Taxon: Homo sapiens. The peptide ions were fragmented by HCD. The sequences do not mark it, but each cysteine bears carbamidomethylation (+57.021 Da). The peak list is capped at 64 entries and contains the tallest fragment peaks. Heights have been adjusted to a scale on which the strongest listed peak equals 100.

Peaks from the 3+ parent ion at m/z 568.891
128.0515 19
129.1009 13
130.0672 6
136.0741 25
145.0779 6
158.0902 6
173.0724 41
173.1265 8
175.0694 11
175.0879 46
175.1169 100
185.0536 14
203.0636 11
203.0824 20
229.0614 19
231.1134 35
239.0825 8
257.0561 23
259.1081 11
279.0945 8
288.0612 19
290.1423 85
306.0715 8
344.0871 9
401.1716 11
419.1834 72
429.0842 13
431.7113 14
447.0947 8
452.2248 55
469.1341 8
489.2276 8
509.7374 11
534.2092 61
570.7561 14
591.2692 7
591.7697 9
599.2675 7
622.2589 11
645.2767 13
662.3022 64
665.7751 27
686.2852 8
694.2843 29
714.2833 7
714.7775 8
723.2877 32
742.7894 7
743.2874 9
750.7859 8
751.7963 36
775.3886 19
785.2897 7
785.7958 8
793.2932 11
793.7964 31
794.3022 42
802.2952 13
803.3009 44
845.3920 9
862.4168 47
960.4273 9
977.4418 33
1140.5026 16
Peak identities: y1+ (175.1169) | y2+ (290.1423) | y3+ (419.1834) | y4+ (534.2092) | y5+ (662.3022) | y6+ (775.3886) | y7+ (862.4168) | y7++ (431.7113) | y8+ (977.4418) | y8++ (489.2276) | y9+ (1140.5026) | y9++ (570.7561) | y11++ (694.2843) | y12++ (751.7963) | y1-NH3+ (158.0902) | y3-H2O+ (401.1716) | y5-NH3+ (645.2767) | y7-NH3+ (845.3920) | y12-H2O++ (742.7894) | y12-NH3++ (743.2874) | int DS-CO (175.0694) | int DS-H2O (185.0536) | int DS (203.0636) | int YD (279.0945) | immonium Y (136.0741)
Leading candidate: [Acetyl]-CDSCYDSIKDEDR (0.90)
Modified residues: acetylation on the N-terminus
Theoretical neutral mass: 1703.6403 Da
Protein: WD repeat and FYVE domain-containing protein 1 (WDFY1, Q8IWB7)
Position in protein: 344-356